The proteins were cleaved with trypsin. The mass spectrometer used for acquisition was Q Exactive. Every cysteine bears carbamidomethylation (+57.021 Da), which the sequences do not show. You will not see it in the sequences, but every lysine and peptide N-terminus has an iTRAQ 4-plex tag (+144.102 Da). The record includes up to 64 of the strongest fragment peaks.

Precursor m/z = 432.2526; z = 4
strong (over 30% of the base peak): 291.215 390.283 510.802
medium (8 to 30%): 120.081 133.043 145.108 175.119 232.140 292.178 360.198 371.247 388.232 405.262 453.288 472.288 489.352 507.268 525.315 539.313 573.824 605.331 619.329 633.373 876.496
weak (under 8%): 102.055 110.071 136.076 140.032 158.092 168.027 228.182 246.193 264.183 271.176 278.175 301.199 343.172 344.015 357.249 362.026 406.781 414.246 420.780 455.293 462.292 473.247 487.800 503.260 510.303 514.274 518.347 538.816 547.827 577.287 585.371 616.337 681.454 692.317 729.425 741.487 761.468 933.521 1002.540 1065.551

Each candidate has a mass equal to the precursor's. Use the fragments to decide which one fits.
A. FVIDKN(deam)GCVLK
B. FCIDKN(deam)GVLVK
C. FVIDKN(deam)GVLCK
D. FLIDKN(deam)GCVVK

Choose D, FLIDKN(deam)GCVVK.

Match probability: 98%
Assignments: immonium F at 120.08; immonium C(cam) at 133.04; whole tag at 145.11; a1 at 264.18; y1 at 291.22; b1 at 292.18; int(DK) at 388.23; y2 at 390.28; b2 at 405.26; b5++ at 453.29; y3 at 489.35; int(DKN(deam)) at 503.26; b6++ at 510.80; b3 at 518.35; b7++ at 539.31; b8++ at 619.33; b4 at 633.37